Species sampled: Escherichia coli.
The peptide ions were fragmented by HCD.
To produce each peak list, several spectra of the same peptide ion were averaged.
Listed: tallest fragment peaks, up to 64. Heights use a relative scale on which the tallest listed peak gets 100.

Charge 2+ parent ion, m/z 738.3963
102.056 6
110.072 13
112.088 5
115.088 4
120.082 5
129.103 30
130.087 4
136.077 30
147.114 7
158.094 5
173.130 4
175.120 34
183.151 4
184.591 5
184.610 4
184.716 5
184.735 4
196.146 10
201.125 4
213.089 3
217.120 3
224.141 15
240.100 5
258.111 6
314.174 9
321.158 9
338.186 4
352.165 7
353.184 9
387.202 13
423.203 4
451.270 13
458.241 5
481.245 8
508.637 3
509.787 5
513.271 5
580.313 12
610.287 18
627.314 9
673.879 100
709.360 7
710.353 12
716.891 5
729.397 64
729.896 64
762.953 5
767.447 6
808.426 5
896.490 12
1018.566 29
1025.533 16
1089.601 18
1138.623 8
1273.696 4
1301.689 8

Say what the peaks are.
175.120,y1 +R
338.186,y2 +Y
451.270,y3 +L
580.313,y4 +E
709.360,y5 +E
808.426,y6 +V
1018.566,y8 +PL
509.787,y8++
1089.601,y9 +A
673.879,y11++ +TR
387.202,b3 +ETR
458.241,b4 +A
767.447,b7 +PLV
896.490,b8 +E
1025.533,b9 +E
513.271,b9++
1138.623,b10 +L
1301.689,b11 +Y
158.094,y1-NH3
321.158,y2-NH3
213.089,b2-H2O
102.056,a1
1273.696,a11
729.397,parent-H2O++
729.896,parent-NH3++
112.088,immonium R-NH3
136.077,immonium Y

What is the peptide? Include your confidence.
ETRAPLVEELYR
Confidence: almost certain, 99%

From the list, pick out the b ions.
b3, b4, b7, b8, b9, b10 and b11.

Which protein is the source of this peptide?
DNA topoisomerase 1 (topA, P06612), residues 791 to 802.